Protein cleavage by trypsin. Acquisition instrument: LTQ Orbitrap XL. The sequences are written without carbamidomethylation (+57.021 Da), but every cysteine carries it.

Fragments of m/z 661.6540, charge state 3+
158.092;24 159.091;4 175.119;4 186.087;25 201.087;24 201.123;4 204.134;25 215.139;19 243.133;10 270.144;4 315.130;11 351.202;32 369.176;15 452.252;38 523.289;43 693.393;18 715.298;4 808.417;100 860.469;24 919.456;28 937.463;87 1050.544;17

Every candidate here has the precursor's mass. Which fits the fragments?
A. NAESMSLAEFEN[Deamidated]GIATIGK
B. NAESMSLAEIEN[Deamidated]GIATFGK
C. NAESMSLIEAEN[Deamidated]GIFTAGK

B

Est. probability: 0.90
Interpreted peaks:
808.417	y8
937.463	y9
523.289	y5
452.252	y4
351.202	y3
919.456	y9-H2O
204.134	y2
186.087	b2
158.092	a2
201.087	AE internal
215.139	EI-CO internal
693.393	y7
1050.544	y10
315.130	b3
243.133	EI internal
201.123	SL internal